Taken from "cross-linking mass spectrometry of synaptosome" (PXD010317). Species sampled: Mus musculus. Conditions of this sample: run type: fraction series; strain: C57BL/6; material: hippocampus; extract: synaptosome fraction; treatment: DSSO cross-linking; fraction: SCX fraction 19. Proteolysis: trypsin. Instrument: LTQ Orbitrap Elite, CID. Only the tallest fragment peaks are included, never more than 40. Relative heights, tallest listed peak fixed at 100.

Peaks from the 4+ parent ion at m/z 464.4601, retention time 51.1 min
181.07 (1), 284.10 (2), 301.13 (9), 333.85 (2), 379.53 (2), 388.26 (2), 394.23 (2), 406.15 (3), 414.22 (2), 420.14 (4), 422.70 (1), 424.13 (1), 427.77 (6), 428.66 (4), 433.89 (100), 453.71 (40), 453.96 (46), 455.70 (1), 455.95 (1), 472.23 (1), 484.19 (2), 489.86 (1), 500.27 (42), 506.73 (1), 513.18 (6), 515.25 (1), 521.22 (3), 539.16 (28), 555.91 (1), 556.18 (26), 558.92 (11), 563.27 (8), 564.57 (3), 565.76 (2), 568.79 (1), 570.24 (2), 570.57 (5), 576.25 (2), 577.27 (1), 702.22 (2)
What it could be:
- [+43.0058]-HMEDYHPDRQDIQK | highly likely
Chemical formula: C77H115N25O27S | Calculated monoisotopic mass: 1853.8115 Da | Bond coverage: 9 of 13 | Protein match: Rho guanine nucleotide exchange factor 7 (Arhgef7, Q9ES28) | Residues: 402-415 | Precursor neutral mass: 1853.811 Da | Residues the ladder does not order: P7-D8, R9-D11, I12-Q13
Explained peaks: 433.89 [y10^3]; 500.27 [y8^2]; 556.18 [b4]; 558.92 [y13^3]; 301.13 [internal-YH]; 428.66 [b6^2]; 388.26 [y3]; 570.24 [b13^3]; 379.53 [y9^3]; 333.85 [y8^3]; 394.23 [y6^2]; 568.79 [y9^2]; 472.23 [y11^3]; 489.86 [b11^3]; 181.07 [b1]; 515.25 [y12^3]